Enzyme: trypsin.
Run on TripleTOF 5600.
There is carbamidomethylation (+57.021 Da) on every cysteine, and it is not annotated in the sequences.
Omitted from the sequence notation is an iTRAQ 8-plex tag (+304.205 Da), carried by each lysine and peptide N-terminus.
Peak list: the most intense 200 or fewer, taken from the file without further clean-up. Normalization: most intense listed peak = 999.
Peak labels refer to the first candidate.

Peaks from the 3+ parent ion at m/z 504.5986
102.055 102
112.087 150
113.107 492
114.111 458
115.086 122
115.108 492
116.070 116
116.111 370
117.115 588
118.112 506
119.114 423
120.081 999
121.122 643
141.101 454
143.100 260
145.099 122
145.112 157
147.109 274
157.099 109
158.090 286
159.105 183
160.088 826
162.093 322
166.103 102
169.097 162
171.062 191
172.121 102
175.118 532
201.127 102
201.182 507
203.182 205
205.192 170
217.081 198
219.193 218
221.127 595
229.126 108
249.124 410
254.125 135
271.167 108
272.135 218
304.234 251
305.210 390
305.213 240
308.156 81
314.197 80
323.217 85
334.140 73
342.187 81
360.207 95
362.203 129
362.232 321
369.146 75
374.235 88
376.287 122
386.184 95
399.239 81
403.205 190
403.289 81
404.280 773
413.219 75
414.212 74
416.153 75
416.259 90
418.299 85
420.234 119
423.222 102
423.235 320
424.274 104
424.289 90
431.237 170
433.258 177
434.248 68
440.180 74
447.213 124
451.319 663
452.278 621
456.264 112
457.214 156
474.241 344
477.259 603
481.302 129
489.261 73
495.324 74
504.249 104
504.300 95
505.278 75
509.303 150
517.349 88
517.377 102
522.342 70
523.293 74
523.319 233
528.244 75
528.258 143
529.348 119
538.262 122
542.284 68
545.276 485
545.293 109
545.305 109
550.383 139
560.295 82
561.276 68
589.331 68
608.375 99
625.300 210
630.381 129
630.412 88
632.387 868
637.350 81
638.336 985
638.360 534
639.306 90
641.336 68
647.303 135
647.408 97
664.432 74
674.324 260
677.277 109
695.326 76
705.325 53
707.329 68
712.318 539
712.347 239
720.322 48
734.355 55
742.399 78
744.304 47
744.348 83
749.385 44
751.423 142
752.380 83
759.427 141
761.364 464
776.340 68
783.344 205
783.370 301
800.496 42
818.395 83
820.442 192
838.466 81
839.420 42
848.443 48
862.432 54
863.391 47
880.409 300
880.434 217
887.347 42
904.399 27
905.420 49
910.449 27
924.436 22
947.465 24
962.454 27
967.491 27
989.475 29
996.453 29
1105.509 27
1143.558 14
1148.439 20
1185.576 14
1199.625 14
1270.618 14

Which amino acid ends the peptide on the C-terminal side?
R (arginine).

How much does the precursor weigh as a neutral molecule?
Computed: 1510.774 Da. Method: (m/z − 1.00728) × 3.

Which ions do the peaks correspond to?
175.118 y1, 423.235 y3, 538.262 y4, 625.300 y5, 712.318 y6, 783.370 y7, 880.409 y8, 404.280 b1, 632.387 b3, 800.496 b5, 158.090 y1-NH3, 863.391 y8-NH3, 376.287 a1, 112.087 R-NH3 immonium, 305.213 cleaved tag, 113.107 reporter ion, 114.111 reporter ion, 115.108 reporter ion, 116.111 reporter ion, 117.115 reporter ion, 118.112 reporter ion, 119.114 reporter ion, 121.122 reporter ion

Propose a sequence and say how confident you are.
{"VLDPASSDFTR": 0.90}